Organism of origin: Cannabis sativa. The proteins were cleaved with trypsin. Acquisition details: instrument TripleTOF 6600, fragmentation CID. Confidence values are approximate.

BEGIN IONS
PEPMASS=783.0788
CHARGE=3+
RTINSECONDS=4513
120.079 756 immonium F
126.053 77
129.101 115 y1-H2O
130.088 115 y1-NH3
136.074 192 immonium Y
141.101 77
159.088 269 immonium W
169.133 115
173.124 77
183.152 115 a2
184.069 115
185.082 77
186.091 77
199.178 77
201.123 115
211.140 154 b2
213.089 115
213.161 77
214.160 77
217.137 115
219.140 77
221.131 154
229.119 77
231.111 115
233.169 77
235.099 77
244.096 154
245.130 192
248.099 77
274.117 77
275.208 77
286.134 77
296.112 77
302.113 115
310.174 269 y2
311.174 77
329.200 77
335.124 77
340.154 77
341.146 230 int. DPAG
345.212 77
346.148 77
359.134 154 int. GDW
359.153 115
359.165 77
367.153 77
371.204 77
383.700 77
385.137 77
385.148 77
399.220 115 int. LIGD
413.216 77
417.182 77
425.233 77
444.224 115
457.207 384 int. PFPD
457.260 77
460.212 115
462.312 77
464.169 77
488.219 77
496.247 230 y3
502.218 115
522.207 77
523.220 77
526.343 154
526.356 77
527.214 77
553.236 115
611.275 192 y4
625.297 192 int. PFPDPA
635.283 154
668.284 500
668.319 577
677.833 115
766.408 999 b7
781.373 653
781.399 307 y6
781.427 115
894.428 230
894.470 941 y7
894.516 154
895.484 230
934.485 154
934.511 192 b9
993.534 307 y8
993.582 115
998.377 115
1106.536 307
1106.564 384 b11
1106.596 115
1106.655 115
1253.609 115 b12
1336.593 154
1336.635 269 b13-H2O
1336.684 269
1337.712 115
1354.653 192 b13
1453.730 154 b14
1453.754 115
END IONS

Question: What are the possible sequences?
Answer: IPVPFPDPAGDFTVLIGDWYK
Est. probability: 99%

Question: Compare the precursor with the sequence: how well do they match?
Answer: The deviation from the calculated m/z of 783.0718 is +8.9 ppm.

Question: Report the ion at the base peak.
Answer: What appears at m/z 766.408 is b7, namely the first 7 residues (IPVPFPD), charge 1+.

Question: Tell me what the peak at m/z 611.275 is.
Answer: The peak at m/z 611.275 is assigned to y4, which represents the last 4 residues (DWYK), charge 1+.

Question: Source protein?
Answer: L-ascorbate oxidase homolog (LOC115698911, A0AB40EA70), residues 154 to 174.